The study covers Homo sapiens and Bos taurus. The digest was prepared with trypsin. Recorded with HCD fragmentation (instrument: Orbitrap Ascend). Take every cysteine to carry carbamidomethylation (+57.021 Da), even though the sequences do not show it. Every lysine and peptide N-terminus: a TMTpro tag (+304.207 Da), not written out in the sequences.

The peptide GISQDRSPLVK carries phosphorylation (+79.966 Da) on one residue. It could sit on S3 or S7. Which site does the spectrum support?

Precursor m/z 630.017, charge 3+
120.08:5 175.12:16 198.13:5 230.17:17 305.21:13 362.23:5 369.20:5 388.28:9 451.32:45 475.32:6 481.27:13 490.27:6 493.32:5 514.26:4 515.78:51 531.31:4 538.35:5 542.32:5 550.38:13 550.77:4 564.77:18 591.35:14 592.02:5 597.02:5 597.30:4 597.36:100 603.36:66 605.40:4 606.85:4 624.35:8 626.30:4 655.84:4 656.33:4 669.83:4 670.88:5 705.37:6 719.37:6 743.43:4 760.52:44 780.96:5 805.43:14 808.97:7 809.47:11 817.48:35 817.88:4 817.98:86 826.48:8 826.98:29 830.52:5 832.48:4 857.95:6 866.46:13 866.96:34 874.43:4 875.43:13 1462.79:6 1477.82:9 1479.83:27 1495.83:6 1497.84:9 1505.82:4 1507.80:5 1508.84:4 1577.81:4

The answer is S7, corresponding to GISQDRS[+79.9663]PLVK. Checked against b6²⁺ at 481.27 and b5 at 805.43: S7 fits, no fit for S3.

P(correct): 99%
Fragment annotation: {"305.21": "whole tag", "362.23": "b1", "451.32": "y1", "475.32": "b2", "481.27": "b6²⁺", "493.32": "y6-H3PO4²⁺", "515.78": "b7-H3PO4²⁺", "550.38": "y2", "564.77": "b7²⁺", "597.36": "p-H3PO4³⁺", "669.83": "b9²⁺", "719.37": "b10²⁺", "760.52": "y4", "805.43": "b5"}